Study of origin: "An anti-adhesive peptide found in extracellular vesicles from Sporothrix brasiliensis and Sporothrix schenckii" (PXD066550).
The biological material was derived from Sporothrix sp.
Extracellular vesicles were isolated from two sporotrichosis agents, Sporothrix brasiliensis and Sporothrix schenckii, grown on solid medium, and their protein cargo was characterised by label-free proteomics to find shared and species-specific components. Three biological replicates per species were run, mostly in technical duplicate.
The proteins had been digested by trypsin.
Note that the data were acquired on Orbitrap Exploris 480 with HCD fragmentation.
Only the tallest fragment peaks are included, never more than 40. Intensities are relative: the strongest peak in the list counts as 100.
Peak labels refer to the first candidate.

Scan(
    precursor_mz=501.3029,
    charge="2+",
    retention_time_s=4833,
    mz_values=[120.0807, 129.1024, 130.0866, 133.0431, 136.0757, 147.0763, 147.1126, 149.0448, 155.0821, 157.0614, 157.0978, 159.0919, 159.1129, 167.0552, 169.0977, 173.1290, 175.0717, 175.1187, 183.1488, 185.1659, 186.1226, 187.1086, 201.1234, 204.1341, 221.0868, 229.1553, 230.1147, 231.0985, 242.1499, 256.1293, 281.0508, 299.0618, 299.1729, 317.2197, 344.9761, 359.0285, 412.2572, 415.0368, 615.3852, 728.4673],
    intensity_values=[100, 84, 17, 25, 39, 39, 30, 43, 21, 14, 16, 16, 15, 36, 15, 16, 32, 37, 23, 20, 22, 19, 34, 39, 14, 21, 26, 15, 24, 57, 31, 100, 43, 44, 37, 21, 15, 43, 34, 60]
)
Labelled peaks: 147.1126 y1, 204.1341 y2, 317.2197 y3, 615.3852 y6, 728.4673 y7, 175.0717 b2, 129.1024 y1-H2O, 130.0866 y1-NH3, 186.1226 y2-H2O, 187.1086 y2-NH3, 157.0614 b2-H2O, 256.1293 b3-H2O, 147.0763 a2, 299.1729 int. LNA, 412.2572 int. LNAL
What it could be:
- SSVLNALLGK - confident, 99%
Modifications: none
Calculated monoisotopic mass: 1000.5917 Da
Intensity explained: 41%
Bonds covered: 6 of 9
Observed mass: 1000.591 Da
Order not shown by the fragments: N5-L7